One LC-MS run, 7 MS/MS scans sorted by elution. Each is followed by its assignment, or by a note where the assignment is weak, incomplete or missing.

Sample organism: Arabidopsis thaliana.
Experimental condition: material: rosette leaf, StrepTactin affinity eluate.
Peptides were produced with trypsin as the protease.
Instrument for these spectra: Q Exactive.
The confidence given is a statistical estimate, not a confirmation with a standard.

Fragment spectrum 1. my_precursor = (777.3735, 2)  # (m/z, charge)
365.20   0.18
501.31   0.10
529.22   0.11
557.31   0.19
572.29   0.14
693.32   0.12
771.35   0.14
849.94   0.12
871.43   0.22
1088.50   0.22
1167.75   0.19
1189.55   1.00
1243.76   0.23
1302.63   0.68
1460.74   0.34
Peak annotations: y9 at 1088.50, y10 at 1189.55, y11 at 1302.63, b3 at 365.20
Best match: NHITTEWDTPRPS
Probability correct: 90%
Monoisotopic mass: 1552.7270 Da | Error: +3.5 ppm | Matched intensity: 52% | Backbone bonds with an ion: 3 of 12 | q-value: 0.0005

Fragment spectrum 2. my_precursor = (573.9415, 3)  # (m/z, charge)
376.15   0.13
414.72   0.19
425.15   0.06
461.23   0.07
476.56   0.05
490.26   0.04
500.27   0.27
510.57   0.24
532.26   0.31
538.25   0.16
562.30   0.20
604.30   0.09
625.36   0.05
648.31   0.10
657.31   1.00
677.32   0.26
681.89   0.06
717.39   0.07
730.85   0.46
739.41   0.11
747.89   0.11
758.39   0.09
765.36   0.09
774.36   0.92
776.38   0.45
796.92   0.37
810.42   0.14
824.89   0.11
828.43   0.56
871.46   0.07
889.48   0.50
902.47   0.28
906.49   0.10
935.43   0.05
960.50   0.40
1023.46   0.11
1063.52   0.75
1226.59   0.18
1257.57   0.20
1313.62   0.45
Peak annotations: y5 at 562.30, y6 at 677.32, y7 at 776.38, y8 at 889.48, y9 at 1063.52, y9(2+) at 532.26, y10 at 1226.59, y11 at 1313.62, y11(2+) at 657.31, y12(2+) at 730.85, y13(2+) at 774.36, y14(2+) at 824.89, y7-18 at 758.39, y8-18 at 871.46, y11-18(2+) at 648.31, y13-18(2+) at 765.36, internal-SYC(pam) at 425.15
Best match: ATSFSYC(pam)LVDRDSGK
Probability correct: 75%

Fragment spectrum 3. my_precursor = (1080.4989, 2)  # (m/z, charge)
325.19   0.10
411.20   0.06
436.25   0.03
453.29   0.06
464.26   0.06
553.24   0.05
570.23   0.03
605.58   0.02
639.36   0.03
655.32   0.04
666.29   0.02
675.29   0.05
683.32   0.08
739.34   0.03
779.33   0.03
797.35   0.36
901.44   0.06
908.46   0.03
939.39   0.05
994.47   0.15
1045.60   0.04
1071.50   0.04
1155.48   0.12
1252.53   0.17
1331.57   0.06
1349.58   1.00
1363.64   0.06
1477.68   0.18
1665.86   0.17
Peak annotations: y4 at 411.20, y8 at 797.35, y11 at 1155.48, y12 at 1252.53, y13 at 1349.58, y13(2+) at 675.29, y14 at 1477.68, y14(2+) at 739.34, y17(2+) at 901.44, y18(2+) at 994.47, b5 at 570.23, b6 at 683.32, b8 at 908.46, b12 at 1363.64, y8-18 at 779.33, y13-18 at 1331.57, b6-17 at 666.29, a6 at 655.32, p-18(2+) at 1071.50, internal-PNIK at 453.29
Best match: GDWPNIKPPGWDPSSDTGPH
Probability correct: 90%
Monoisotopic mass: 2158.9708 Da | Error: +5.7 ppm | Matched intensity: 83% | Backbone bonds with an ion: 9 of 19 | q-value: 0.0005

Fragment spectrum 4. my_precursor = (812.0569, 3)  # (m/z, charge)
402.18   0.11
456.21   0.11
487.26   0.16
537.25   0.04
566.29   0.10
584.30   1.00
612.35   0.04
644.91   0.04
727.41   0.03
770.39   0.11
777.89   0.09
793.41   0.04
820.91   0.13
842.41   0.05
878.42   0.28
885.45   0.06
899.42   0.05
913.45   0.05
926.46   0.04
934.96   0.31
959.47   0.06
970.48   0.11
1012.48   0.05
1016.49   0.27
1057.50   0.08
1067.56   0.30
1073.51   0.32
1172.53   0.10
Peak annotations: y4 at 487.26, y5 at 584.30, y6 at 770.39, y9 at 1067.56, y15(2+) at 820.91, y16(2+) at 878.42, y17(2+) at 934.96, y18(2+) at 1016.49, y19(2+) at 1073.51, b3 at 402.18, y5-18 at 566.29, y17-17(2+) at 926.46, internal-DDKP at 456.21
Best match: TWNYLDSGADDKPSLWPPENK with an M+1 precursor
Probability correct: 90%
Monoisotopic mass: 2432.1285 Da | Matched intensity: 78% | Backbone bonds with an ion: 9 of 20 | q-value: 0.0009

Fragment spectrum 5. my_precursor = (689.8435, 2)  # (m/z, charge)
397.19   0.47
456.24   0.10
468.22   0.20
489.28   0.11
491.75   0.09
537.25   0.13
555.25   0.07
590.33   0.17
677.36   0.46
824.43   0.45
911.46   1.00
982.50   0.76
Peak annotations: y4 at 489.28, y5 at 590.33, y6 at 677.36, y7 at 824.43, y8 at 911.46, y8(2+) at 456.24, y9 at 982.50, y9(2+) at 491.75, b3 at 397.19, b4 at 468.22, b5 at 555.25, b5-18 at 537.25
Best match: LN(-nh3)WASFSTGEKR
Probability correct: 35%
Other candidates: IN(-nh3)WASFSTGEKR (35%)

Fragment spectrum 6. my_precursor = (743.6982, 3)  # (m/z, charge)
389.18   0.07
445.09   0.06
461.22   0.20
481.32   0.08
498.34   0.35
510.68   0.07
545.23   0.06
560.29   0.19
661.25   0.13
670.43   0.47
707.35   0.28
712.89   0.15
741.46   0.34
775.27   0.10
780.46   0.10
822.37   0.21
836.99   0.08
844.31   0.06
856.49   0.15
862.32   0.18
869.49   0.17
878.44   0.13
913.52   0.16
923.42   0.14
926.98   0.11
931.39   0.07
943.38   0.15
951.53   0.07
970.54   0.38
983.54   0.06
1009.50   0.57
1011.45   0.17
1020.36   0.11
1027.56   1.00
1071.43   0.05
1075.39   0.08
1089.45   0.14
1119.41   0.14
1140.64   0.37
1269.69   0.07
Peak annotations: y4 at 498.34, y6 at 670.43, y7 at 741.46, y8 at 856.49, y9 at 913.52, y10 at 970.54, y11 at 1027.56, y12 at 1140.64, b6 at 661.25, b8 at 862.32, b10 at 1089.45, y4-17 at 481.32, b8-18 at 844.31, b9-18 at 943.38, b10-18 at 1071.43
Best match: SSSLDFNSVQLGGGDATAPLLR, carrying an aluminium ion in place of three protons (+23.958 Da) at an undetermined site
Probability correct: 90%

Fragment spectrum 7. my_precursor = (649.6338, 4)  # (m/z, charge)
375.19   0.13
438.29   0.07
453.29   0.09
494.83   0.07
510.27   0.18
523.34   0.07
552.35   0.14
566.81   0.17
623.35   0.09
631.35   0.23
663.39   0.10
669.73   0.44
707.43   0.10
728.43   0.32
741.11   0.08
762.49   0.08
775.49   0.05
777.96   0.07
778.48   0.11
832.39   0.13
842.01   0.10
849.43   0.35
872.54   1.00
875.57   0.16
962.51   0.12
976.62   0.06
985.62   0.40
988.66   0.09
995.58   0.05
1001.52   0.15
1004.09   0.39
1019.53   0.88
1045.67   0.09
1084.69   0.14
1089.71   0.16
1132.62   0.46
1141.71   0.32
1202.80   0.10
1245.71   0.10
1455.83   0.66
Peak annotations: y7 at 631.35, y8 at 849.43, y9 at 962.51, y10 at 1019.53, y10(2+) at 510.27, y11 at 1132.62, y11(2+) at 566.81, y12 at 1245.71, y12(2+) at 623.35, y14 at 1455.83, y14(2+) at 728.43, y15(2+) at 777.96, y16(2+) at 842.01, y19(2+) at 1004.09, y19(3+) at 669.73, y20(3+) at 707.43, y21(3+) at 741.11, y8-17 at 832.39, y19-17(2+) at 995.58, internal-PNIK at 453.29, internal-PNIKV at 552.35
Best match: NFLTLPNIKVPLILGIW(diox)GGKGQGK
Probability correct: 90%
Monoisotopic mass: 2594.4948 Da | Error: +4.3 ppm | Matched intensity: 61% | Backbone bonds with an ion: 12 of 23 | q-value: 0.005